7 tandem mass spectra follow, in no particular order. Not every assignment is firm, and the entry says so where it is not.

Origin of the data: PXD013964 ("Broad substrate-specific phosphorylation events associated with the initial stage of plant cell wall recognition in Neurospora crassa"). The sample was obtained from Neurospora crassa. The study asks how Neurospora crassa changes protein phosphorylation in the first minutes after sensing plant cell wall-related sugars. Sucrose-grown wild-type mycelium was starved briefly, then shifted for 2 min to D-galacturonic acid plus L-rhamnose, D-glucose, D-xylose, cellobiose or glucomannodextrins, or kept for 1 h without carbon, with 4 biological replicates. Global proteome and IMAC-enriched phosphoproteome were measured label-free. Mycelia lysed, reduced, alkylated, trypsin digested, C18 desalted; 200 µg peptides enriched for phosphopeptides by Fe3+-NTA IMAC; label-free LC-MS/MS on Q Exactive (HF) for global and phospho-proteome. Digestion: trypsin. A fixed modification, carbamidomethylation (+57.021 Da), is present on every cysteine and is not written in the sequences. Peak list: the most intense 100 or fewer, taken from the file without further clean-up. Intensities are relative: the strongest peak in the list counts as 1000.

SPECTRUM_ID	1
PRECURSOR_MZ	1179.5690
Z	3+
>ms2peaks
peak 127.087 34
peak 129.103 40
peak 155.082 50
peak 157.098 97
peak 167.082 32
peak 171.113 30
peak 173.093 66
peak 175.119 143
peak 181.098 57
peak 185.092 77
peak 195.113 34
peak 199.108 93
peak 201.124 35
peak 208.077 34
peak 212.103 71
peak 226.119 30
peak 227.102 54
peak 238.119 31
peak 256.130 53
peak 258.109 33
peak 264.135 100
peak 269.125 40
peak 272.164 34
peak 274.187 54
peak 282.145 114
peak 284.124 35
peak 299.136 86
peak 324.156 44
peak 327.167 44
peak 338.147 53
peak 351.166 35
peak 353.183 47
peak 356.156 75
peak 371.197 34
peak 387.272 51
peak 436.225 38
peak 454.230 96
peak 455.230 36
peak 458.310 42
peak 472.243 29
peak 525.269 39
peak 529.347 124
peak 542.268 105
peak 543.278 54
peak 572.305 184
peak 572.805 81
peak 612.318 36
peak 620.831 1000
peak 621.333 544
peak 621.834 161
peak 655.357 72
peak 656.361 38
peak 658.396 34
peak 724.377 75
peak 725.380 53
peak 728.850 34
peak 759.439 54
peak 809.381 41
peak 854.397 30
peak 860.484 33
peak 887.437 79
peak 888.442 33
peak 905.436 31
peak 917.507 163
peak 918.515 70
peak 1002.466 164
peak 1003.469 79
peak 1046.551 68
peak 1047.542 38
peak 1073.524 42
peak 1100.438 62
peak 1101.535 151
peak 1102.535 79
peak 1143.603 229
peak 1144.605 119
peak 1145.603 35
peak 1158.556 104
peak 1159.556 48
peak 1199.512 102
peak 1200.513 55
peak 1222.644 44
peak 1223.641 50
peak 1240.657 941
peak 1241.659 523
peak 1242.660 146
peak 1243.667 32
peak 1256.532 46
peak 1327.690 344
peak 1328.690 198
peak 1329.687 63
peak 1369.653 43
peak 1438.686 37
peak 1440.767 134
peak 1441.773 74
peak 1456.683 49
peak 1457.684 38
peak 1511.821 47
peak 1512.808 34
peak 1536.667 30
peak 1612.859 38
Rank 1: GAEAGRIS[+79.9663]YDVGPNSPTTATALSPPEGTTEAAIVR (prob. 99%)
Modifications: phosphorylation on S8
Elemental formula: C147H239N42O57P
Protein match: MFS transporter (NCU00195, Q7RX92)
Measured neutral mass: 3535.685 Da
Peaks accounted for: 127.087 internal GP-CO, 129.103 internal VG-CO, 155.082 internal GP, 157.098 internal VG, 167.082 internal SP-H2O, 171.113 internal PT-CO, 173.093 internal TA, 175.119 y1, 181.098 internal PT-H2O, 185.092 internal SP, 195.113 internal PP, 199.108 internal PT, 201.124 internal LS, 212.103 internal PN, 227.102 internal PE, 258.109 b3, 264.135 internal SPP-H2O, 269.125 internal GPN, 274.187 y2, 282.145 internal SPP, 284.124 internal PEG, 299.136 internal PNS, 324.156 internal PPE, 356.156 internal GPNS, 387.272 y3, 458.310 y4, 472.243 internal PTTAT, 529.347 y5, 542.268 b6, 543.278 internal PTTATA, 572.305 y11 2+, 572.805 y11 2+ iso1, 612.318 y12-NH3 2+, 620.831 y12 2+, 621.333 y12 2+ iso1, 621.834 y12 2+ iso2, 655.357 b7, 656.361 b7 iso1, 658.396 y6, 724.377 b8-H3PO4, 725.380 b8-H3PO4 iso1, 728.850 b15-H3PO4 2+, 759.439 y7, 860.484 y8, 887.437 b9-H3PO4, 888.442 b9-H3PO4 iso1, 917.507 y9, 918.515 y9 iso1, 1002.466 b10-H3PO4, 1003.469 b10-H3PO4 iso1, 1046.551 y10, 1100.438 b10, 1101.535 b11-H3PO4, 1102.535 b11-H3PO4 iso1, 1143.603 y11, 1144.605 y11 iso1, 1145.603 y11 iso2, 1158.556 b12-H3PO4, 1159.556 b12-H3PO4 iso1, 1199.512 b11, 1200.513 b11 iso1, 1222.644 y12-H2O, 1223.641 y12-H2O iso1, 1240.657 y12, 1241.659 y12 iso1, 1242.660 y12 iso2, 1243.667 y12 iso3, 1256.532 b12, 1327.690 y13, 1328.690 y13 iso1, 1329.687 y13 iso2, 1369.653 b14-H3PO4, 1440.767 y14, 1441.773 y14 iso1, 1456.683 b15-H3PO4, 1457.684 b15-H3PO4 iso1, 1511.821 y15, 1612.859 y16

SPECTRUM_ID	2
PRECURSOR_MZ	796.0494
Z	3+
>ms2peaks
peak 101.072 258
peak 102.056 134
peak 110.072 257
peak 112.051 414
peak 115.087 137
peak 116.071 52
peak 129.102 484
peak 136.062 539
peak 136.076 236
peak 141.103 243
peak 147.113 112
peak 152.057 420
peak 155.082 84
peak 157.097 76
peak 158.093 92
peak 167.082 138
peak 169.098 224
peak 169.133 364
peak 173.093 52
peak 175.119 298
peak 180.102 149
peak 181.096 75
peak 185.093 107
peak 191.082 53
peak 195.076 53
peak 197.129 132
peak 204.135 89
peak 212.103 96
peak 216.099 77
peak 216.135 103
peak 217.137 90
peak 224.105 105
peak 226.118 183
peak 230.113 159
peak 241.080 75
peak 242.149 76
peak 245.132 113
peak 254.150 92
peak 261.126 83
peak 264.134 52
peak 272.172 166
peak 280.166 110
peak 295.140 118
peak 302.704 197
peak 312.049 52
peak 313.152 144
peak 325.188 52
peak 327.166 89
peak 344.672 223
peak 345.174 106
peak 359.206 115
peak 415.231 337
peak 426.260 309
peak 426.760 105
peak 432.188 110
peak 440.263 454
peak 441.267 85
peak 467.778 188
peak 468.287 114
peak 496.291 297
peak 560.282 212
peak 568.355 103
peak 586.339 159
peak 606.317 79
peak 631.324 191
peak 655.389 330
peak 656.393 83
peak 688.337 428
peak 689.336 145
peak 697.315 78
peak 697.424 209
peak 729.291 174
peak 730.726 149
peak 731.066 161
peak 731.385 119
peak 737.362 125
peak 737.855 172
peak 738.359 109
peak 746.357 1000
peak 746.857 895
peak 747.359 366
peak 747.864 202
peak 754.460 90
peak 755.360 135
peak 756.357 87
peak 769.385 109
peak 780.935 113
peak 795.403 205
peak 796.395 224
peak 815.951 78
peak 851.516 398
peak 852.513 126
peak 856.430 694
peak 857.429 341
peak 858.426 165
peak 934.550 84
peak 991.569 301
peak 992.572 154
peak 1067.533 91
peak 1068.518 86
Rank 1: [-17.0265]-QPS[+79.9663]PGKAPETQLGT[+79.9663]PVSKPAPR (prob. 90%)
Modifications: cyclisation to pyroglutamate on the N-terminus, phosphorylation on S3 and phosphorylation on T14
Elemental formula: C98H162N28O37P2
Protein match: Spc7 kinetochore protein domain-containing protein (NCU03103, Q7SFZ1)
Measured neutral mass: 2385.126 Da
Peaks accounted for: 101.072 imm Q, 102.056 imm E, 158.093 y1-NH3, 175.119 y1, 181.096 a2, 191.082 b2-H2O, 272.172 y2, 426.260 y8 2+, 426.760 y8 2+ iso1, 432.188 b5-H3PO4, 440.263 y4, 441.267 y4 iso1, 467.778 y9-H3PO4 2+, 496.291 y10-H3PO4 2+, 560.282 b6-H3PO4, 568.355 y5, 631.324 b7-H3PO4, 655.389 y6, 656.393 y6 iso1, 729.291 b7, 754.460 y7, 815.951 y16-H3PO4 2+, 851.516 y8, 852.513 y8 iso1, 856.430 y16-NH3 2+, 934.550 y9-H3PO4, 991.569 y10-H3PO4, 992.572 y10-H3PO4 iso1

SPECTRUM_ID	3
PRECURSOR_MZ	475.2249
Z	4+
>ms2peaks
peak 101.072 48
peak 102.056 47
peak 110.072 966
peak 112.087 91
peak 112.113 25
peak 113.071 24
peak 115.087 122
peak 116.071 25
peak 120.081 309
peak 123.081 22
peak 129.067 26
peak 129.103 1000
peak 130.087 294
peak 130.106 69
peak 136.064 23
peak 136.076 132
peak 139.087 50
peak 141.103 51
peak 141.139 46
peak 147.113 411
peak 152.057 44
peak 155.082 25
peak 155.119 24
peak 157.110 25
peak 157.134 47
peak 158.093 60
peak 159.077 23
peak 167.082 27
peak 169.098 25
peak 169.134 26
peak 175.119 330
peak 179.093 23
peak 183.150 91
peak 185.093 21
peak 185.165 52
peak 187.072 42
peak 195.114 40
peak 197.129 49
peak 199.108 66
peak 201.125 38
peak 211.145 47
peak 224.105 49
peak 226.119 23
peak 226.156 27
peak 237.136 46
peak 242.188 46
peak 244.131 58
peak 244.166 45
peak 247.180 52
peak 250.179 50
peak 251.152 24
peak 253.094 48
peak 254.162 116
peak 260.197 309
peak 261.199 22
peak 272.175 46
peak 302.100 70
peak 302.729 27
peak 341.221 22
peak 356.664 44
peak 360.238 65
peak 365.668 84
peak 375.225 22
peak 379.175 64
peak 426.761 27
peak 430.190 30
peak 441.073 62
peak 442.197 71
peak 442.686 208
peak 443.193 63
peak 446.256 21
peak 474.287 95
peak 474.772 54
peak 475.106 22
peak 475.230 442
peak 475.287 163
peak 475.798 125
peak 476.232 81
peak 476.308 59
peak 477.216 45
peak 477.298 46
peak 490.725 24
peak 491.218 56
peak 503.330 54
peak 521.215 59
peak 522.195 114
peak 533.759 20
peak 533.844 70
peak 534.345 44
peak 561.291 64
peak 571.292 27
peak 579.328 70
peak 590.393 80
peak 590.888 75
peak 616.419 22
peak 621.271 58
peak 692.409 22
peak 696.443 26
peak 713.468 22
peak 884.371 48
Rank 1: QGTHDVHGS[+79.9663]PLKADDIK (prob. 90%)
Modifications: phosphorylation on S9
Elemental formula: C77H125N24O30P
Protein match: Transketolase (NCU01328, F5HDV2)
Measured neutral mass: 1896.870 Da
Peaks accounted for: 101.072 a1, 110.072 imm H, 129.103 y1-H2O, 130.087 y1-NH3, 130.106 y1-H2O iso1, 147.113 y1, 158.093 a2, 242.188 y2-H2O, 260.197 y2, 261.199 y2 iso1, 302.100 internal ADD, 375.225 y3, 379.175 b7-H2O 2+, 475.230 precursor 4+, 521.215 b5-H2O, 522.195 b5-NH3, 533.759 y9 2+, 561.291 y5, 621.271 b6-NH3

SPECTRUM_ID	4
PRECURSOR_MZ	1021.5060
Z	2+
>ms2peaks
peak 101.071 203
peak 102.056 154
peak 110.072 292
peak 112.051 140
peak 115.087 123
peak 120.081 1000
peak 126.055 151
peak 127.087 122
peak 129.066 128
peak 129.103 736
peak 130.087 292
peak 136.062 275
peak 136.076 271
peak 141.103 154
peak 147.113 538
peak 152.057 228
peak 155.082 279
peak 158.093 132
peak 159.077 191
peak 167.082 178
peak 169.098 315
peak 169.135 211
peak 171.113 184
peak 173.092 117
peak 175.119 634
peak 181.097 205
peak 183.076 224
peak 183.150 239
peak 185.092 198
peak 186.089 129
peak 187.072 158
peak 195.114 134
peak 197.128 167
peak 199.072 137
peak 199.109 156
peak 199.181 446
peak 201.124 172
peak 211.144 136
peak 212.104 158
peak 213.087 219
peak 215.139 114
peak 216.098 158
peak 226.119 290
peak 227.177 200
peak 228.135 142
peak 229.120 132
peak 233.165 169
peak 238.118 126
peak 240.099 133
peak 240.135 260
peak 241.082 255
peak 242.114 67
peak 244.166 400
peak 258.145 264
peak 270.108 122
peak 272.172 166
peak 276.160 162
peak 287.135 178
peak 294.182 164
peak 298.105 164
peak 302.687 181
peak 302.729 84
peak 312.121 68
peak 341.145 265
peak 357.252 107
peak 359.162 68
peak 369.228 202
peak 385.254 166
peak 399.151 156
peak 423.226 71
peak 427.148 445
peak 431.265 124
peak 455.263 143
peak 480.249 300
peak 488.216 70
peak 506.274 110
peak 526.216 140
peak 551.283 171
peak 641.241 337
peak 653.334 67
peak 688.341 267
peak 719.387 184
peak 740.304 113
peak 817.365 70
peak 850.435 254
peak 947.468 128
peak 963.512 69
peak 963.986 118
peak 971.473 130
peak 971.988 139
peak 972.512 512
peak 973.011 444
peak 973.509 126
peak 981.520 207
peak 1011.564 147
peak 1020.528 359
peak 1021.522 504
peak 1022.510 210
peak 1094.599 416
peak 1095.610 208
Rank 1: TGSTAGGRPIIT[+79.9663]PTTAGFEK (prob. 90%)
Modifications: phosphorylation on T12
Elemental formula: C85H141N24O32P
Protein match: Zinc transporter (NCU07262, Q7S953)
Measured neutral mass: 2040.997 Da
Peaks accounted for: 102.056 imm E, 120.081 imm F, 129.103 y1-H2O, 130.087 y1-NH3, 147.113 y1, 159.077 b2, 186.089 internal AGG, 258.145 y2-H2O, 276.160 y2, 287.135 internal TAGG, 423.226 y3, 480.249 y4, 551.283 y5, 688.341 b8, 850.435 y8, 972.512 precursor-H3PO4 2+, 973.011 precursor-H3PO4 2+ iso1, 973.509 precursor-H3PO4 2+ iso2, 1011.564 b11, 1094.599 b12-H3PO4, 1095.610 b12-H3PO4 iso1

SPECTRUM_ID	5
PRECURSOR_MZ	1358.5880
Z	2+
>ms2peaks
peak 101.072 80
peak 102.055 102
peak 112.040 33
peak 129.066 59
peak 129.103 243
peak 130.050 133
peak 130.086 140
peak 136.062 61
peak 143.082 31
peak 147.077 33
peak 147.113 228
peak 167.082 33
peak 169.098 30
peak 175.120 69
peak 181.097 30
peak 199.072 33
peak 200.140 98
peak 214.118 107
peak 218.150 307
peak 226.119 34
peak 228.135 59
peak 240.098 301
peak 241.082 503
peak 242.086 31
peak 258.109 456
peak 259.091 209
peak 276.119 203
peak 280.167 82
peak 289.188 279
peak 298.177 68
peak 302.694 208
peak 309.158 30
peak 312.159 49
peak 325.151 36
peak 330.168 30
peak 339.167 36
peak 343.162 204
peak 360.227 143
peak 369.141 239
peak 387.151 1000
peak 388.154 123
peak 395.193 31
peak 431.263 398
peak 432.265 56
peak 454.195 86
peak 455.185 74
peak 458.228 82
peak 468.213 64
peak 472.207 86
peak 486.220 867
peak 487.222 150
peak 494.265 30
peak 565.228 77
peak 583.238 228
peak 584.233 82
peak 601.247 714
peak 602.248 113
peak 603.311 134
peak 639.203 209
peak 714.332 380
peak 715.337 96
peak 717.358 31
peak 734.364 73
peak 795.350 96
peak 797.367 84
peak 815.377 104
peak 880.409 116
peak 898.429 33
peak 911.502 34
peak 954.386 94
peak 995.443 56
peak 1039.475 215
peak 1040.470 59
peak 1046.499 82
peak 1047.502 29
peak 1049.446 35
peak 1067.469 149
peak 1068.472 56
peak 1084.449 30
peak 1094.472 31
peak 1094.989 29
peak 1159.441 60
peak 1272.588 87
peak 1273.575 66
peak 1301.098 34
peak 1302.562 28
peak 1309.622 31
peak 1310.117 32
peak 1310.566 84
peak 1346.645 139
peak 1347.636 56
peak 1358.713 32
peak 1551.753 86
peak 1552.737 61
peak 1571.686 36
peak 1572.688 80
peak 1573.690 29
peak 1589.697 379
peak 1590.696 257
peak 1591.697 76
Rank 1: S[+79.9663]EQVDLTTIPIS[+79.9663]PEGGNTNGDAAAAK (prob. 98%)
Modifications: phosphorylation on S1 and phosphorylation on S12
Elemental formula: C106H176N30O49P2
Protein match: Eukaryotic translation initiation factor 4E (NCU02076, Q7SEY8)
Measured neutral mass: 2715.161 Da
Peaks accounted for: 101.072 imm Q, 102.055 imm E, 129.103 y1-H2O, 130.086 y1-NH3, 147.113 y1, 199.072 b2-H3PO4, 200.140 y2-H2O, 214.118 internal AAA, 218.150 y2, 258.109 internal DAA, 289.188 y3, 312.159 internal DLT-H2O, 330.168 internal DLT, 343.162 internal QVD, 360.227 y4, 431.263 y5, 432.265 y5 iso1, 472.207 internal EQVD, 603.311 y7, 639.203 b5, 717.358 y8, 954.386 b8, 1039.475 a9, 1040.470 a9 iso1, 1046.499 y12, 1047.502 y12 iso1, 1049.446 b9-H2O, 1067.469 b9, 1068.472 b9 iso1, 1272.588 y14, 1309.622 precursor-H3PO4 2+, 1310.117 precursor-H3PO4 2+ iso1, 1346.645 b12-H3PO4, 1551.753 y17-H3PO4

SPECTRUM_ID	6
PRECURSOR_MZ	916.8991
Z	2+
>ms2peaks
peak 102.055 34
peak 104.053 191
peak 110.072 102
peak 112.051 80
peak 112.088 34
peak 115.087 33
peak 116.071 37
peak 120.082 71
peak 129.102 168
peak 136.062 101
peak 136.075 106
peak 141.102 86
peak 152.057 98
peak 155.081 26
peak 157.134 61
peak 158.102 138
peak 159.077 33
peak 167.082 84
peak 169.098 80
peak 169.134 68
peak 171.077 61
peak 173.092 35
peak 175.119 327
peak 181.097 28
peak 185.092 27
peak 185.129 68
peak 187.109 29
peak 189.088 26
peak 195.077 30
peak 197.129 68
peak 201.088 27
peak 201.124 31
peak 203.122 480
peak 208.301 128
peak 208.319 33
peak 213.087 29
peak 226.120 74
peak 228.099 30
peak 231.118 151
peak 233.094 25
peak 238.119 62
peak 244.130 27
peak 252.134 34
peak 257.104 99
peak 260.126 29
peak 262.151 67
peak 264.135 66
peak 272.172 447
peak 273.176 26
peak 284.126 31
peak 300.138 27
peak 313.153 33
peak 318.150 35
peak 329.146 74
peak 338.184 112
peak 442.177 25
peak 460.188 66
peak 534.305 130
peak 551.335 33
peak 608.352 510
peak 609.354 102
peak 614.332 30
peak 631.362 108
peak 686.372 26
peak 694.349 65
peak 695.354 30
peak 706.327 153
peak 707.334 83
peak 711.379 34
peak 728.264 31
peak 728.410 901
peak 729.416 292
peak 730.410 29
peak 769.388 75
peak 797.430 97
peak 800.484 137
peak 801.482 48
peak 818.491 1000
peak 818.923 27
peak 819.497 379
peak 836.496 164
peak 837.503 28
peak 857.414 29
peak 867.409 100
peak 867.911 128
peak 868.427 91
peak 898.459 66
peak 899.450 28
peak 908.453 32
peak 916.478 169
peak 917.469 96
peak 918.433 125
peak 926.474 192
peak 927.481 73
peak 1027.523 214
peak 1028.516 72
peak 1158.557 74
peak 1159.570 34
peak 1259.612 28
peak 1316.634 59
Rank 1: MVSTGTMTES[+79.9663]PPPVYR (prob. 98%)
Modifications: phosphorylation on S10
Elemental formula: C75H122N19O28PS2
Protein match: non-specific serine/threonine protein kinase (stk-38, Q7SBC1)
Measured neutral mass: 1831.784 Da
Peaks accounted for: 102.055 imm E, 104.053 imm M, 112.088 imm R-NH3, 136.075 imm Y, 175.119 y1, 203.122 a2, 231.118 b2, 260.126 internal TGT, 300.138 b3-H2O, 318.150 b3, 338.184 y2, 534.305 y4, 614.332 y5-NH3, 631.362 y5, 711.379 y6-NH3, 728.410 y6, 729.416 y6 iso1, 797.430 y7-H3PO4, 867.911 precursor-H3PO4 2+, 926.474 y8-H3PO4, 927.481 y8-H3PO4 iso1, 1027.523 y9-H3PO4, 1158.557 y10-H3PO4, 1159.570 y10-H3PO4 iso1, 1259.612 y11-H3PO4, 1316.634 y12-H3PO4

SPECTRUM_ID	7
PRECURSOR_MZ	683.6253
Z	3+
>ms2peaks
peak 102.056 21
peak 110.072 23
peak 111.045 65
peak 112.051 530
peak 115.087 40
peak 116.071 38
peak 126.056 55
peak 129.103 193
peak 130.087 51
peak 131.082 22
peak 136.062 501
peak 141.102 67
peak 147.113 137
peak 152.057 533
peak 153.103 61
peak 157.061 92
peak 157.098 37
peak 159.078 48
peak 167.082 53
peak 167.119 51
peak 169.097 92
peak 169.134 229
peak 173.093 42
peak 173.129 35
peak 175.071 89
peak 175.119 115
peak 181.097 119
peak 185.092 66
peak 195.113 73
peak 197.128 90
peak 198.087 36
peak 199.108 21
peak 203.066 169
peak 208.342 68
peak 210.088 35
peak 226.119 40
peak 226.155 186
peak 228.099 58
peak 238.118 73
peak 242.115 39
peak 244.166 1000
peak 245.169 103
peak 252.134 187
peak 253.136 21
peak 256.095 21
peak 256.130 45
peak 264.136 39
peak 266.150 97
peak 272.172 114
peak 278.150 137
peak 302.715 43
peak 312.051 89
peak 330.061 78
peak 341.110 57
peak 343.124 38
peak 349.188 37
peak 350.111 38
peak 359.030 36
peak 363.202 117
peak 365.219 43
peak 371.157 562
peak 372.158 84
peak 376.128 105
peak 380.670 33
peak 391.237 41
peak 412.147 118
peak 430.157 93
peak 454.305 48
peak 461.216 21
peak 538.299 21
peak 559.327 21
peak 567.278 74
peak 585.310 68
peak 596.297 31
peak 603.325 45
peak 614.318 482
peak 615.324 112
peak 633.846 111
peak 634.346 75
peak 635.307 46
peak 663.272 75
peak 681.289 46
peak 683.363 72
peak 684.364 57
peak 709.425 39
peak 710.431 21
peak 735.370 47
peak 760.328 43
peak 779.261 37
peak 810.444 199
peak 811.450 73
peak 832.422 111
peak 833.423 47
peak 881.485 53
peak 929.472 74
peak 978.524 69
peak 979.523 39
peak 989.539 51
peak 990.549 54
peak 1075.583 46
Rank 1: SDSS[+79.9663]APAT[+79.9663]PPPAPVPSADPK (prob. 70%); SDS[+79.9663]SAPAT[+79.9663]PPPAPVPSADPK (prob. 25%)
Protein match: Cyclin-dependent protein kinase complex component (NCU08772, Q1K4U8)
Measured neutral mass: 2047.854 Da
Peaks accounted for (first sequence): 129.103 y1-H2O, 130.087 y1-NH3, 147.113 y1, 175.071 a2, 203.066 b2, 226.155 y2-H2O, 238.118 internal PSA-H2O, 244.166 y2, 245.169 y2 iso1, 256.130 internal PSA, 266.150 internal PPA, 350.111 internal PAT[+79.9663], 363.202 internal PPPA, 365.219 internal PAPV, 371.157 internal PSAD, 372.158 internal PSAD iso1, 376.128 internal T[+79.9663]PP, 430.157 b5-H3PO4, 538.299 y11 2+, 559.327 internal PPPAPV, 567.278 internal PVPSAD, 596.297 y6-H2O, 614.318 y6, 615.324 y6 iso1, 779.261 b8-H3PO4, 810.444 y8, 811.450 y8 iso1, 881.485 y9, 978.524 y10, 979.523 y10 iso1, 1075.583 y11